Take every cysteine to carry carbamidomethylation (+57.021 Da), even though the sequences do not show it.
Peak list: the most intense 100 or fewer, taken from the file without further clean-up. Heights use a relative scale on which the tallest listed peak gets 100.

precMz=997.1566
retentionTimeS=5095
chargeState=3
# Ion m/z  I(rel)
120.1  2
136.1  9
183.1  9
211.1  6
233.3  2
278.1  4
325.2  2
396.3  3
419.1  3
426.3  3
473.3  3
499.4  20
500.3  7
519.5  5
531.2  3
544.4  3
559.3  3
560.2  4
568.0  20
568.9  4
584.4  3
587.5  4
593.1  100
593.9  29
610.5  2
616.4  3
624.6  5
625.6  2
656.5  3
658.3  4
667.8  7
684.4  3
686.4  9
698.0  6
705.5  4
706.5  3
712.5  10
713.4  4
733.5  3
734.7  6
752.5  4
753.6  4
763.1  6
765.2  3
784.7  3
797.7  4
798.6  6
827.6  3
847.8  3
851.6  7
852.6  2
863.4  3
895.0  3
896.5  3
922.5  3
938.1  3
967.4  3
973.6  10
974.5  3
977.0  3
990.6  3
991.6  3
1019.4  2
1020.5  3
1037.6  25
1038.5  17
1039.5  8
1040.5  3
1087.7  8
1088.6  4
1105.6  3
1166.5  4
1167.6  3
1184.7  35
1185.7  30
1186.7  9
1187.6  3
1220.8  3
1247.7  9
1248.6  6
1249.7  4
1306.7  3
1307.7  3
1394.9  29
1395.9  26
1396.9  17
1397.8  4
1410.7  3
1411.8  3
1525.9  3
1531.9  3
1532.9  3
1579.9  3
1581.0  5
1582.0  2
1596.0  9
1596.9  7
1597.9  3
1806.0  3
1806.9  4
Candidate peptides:
#1 RM[Oxidation]DGEFVADPLYGGAPLPPYDNVPINR: confident, 99%
Modified residues: oxidation on M2
Monoisotopic mass: 2988.4440 Da
Explained intensity: 64%
Bonds covered: 16 of 26
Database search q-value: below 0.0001
From protein: Transporter, major facilitator family protein (TGME49_226020, A0A125YKC2)
Species: Toxoplasma gondii
Peak labels: 499.4 [y4]; 712.5 [y6]; 827.6 [y7]; 990.6 [y8]; 1087.7 [y9]; 544.4 [y9++]; 1184.7 [y10]; 593.1 [y10++]; 1394.9 [y12]; 698.0 [y12++]; 733.5 [y13++]; 1579.9 [y15]; 752.5 [b6]; 851.6 [b7]; 922.5 [b8]; 1037.6 [b9]; 568.0 [b10++]; 1247.7 [b11]; 1410.7 [b12]; 734.7 [b13++]; 763.1 [b14++]; 1596.0 [b15]; 798.6 [b15++]; 1806.0 [b17]; 973.6 [y8-NH3]; 587.5 [b5-H2O]; 120.1 [imm(F)]; 136.1 [imm(Y)]; 500.3 [y4 isotope]; 713.4 [y6 isotope]; 852.6 [b7 isotope]; 974.5 [y8-NH3 isotope]; 1038.5 [b9 isotope]; 1088.6 [y9 isotope]; 1185.7 [y10 isotope]; 1248.6 [b11 isotope]; 1395.9 [y12 isotope]; 1411.8 [b12 isotope]; 1596.9 [b15 isotope]; 1806.9 [b17 isotope]

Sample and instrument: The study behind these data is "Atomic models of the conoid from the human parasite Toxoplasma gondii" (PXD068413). Taxon: Toxoplasma gondii. The digestion used trypsin. Run on Orbitrap Eclipse. Expect fragment mass errors of up to 0.5 m/z.